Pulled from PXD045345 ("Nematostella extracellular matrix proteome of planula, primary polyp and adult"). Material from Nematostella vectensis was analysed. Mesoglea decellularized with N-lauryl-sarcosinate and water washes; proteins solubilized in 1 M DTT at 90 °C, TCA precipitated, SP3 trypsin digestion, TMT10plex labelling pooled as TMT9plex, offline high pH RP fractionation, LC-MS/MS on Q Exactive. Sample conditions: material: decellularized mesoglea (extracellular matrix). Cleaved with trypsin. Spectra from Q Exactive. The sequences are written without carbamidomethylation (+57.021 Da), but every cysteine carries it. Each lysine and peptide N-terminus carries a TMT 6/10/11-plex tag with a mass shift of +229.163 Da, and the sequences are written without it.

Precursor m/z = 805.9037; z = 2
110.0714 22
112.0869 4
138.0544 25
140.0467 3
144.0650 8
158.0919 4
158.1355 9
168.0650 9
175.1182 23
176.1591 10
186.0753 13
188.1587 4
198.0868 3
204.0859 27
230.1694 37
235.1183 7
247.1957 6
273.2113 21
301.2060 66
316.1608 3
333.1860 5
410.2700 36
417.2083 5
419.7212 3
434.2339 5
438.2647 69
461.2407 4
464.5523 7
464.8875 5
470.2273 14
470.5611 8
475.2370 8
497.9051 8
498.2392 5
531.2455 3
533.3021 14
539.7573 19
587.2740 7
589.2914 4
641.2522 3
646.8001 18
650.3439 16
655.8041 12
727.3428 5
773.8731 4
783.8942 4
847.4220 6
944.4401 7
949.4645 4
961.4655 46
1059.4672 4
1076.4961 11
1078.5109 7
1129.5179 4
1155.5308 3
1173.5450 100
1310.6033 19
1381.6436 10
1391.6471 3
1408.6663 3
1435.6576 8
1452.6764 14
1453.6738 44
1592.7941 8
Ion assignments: 175.1182 (y1), 333.1860 (y3), 434.2339 (y4), 533.3021 (y5), 847.4220 (y8), 961.4655 (y9), 1076.4961 (y10), 1173.5450 (y11), 587.2740 (y11++), 1310.6033 (y12), 655.8041 (y12++), 301.2060 (b1), 438.2647 (b2), 650.3439 (b4), 949.4645 (b7), 475.2370 (b7++), 1078.5109 (b8), 539.7573 (b8++), 589.2914 (b9++), 158.0919 (y1-NH3), 316.1608 (y3-NH3), 417.2083 (y4-NH3), 944.4401 (y9-NH3), 1059.4672 (y10-NH3), 1155.5308 (y11-H2O), 646.8001 (y12-H2O++), 531.2455 (b8-NH3++), 273.2113 (a1), 410.2700 (a2), 235.1183 (internal HP), 641.2522 (internal PDNGQE), 110.0714 (imm(H)), 112.0869 (imm(R-NH3)), 230.1694 (tag ion)
Candidate: AHPDNGQEVTGTR
How sure: 99%
Elemental formula: C63[13C]4H108N21[15N]O24
Calculated monoisotopic mass: 1609.8011 Da
Cleavages seen: 10 of 12
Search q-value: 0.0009
Protein match: Thyroglobulin type-1 domain-containing protein (NEMVEDRAFT_v1g113598, A7SCV6)
Residues: 101-113
Measured neutral mass: 1609.793 Da
Termini: one end was not made by the enzyme
Order not fixed by the main ion series: G6-Q7, G11-T12